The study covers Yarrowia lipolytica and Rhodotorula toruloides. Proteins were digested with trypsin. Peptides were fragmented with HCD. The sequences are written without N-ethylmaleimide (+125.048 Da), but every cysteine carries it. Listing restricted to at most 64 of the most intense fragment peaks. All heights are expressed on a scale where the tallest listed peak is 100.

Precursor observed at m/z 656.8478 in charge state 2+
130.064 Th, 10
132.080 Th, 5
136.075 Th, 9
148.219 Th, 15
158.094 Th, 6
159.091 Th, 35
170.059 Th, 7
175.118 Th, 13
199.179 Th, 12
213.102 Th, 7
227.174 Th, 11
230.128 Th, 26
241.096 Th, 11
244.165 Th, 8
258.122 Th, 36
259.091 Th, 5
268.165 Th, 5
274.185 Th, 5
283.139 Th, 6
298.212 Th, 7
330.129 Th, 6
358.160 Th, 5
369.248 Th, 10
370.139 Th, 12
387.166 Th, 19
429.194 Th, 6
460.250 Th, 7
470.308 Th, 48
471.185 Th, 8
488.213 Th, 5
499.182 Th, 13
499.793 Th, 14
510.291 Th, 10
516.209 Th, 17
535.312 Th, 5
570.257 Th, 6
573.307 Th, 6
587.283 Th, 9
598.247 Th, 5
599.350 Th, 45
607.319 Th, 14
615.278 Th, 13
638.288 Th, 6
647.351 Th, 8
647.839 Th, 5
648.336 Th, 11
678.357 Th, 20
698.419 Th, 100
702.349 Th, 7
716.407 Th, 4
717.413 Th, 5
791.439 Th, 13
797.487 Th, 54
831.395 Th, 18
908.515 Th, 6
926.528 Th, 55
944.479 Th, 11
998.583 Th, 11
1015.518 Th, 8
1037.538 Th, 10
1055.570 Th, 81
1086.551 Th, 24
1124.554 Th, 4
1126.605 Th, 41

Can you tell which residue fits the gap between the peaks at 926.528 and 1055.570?
For a gap of 129.042, the match is glutamate (E), with residue mass 129.043.

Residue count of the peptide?
Number of residues: 11.

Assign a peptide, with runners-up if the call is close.
1. WAEEVVEPVVR	0.99

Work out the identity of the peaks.
y6: 698.419
y9: 1055.570
y8: 926.528
y7: 797.487
y4: 470.308
y5: 599.350
y10: 1126.605
b2: 258.122
immonium W: 159.091
a2: 230.128
b3: 387.166
b4: 516.209
b5: 615.278
y1: 175.118
precursor-NH3²⁺: 648.336
a5: 587.283
y1-NH3: 158.094
y8-H2O: 908.515
int(AEE): 330.129
int(EE): 259.091
a4: 488.213
y2: 274.185
int(EEV): 358.160
precursor-H2O²⁺: 647.839
Further peaks fit a co-eluting peptide: ILAAIEEAAAGGAR (2+, m/z 656.86): b2 227.174, b3 298.212, b4 369.248, y7 573.307, y8 702.349, y9 831.395, y10 944.479, y11 1015.518, y12 1086.551